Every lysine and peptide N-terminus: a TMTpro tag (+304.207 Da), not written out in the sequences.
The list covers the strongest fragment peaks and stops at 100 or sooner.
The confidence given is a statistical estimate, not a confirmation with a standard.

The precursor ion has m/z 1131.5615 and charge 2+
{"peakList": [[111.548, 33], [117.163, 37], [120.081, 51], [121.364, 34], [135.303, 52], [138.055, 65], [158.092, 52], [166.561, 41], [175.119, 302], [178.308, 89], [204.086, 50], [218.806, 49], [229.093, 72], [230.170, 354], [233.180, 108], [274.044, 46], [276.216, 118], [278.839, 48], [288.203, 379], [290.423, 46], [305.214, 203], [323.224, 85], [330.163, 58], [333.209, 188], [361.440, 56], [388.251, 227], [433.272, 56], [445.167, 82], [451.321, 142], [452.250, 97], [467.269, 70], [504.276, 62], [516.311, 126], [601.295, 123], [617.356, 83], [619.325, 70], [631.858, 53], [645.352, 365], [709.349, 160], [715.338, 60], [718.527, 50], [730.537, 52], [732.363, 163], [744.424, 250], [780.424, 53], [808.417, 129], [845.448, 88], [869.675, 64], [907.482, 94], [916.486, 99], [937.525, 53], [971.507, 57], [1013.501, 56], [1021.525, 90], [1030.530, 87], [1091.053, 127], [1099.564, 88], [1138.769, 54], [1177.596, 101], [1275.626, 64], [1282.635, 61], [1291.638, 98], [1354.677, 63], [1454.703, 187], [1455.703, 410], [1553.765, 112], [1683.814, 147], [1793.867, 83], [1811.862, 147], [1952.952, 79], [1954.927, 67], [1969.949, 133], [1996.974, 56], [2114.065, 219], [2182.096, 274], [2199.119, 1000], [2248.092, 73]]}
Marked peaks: 120.081 is imm. F, 158.092 is y1-NH3, 175.119 is y1, 288.203 is y2, 305.214 is whole tag, 330.163 is int. SEI, 445.167 is int. NNSE, 452.250 is b1, 504.276 is y4, 516.311 is b2-CH4SO, 601.295 is y5-NH3, 645.352 is b3-CH4SO, 709.349 is b3, 715.338 is y6-NH3, 732.363 is y6, 744.424 is b4-CH4SO, 780.424 is a4, 808.417 is b4, 845.448 is y7, 907.482 is b5-CH4SO, 916.486 is y8, 1013.501 is y9-NH3, 1021.525 is b6-CH4SO, 1030.530 is y9, 1099.564 is prec-CH4SO 2+, 1177.596 is y10, 1282.635 is b8-CH4SO, 1291.638 is y11, 1454.703 is y12, 1553.765 is y13
Potential peptides:
#1 M[+15.9949]QEVYNFNAINNSEIR, probability 99%
Modified residues: oxidation on M1
Calculated mass: 2261.1071 Da
Precursor error: +0.6 ppm
Matched intensity: 41%
Cleavages seen: 12 of 15
Source protein: Leukotriene A-4 hydrolase (Lta4h, P24527)
Location: 521-536
Residues whose order the peaks leave open: Q2-E3, S13-E14

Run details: The material is from Mus musculus. Recorded for this sample: strain: C57BL/6J; genotype: wild type; mixed in run: ages 6, 15, 24 and 30 months. Protease for the digest: trypsin. Measurements were performed with Orbitrap Fusion Lumos as the instrument.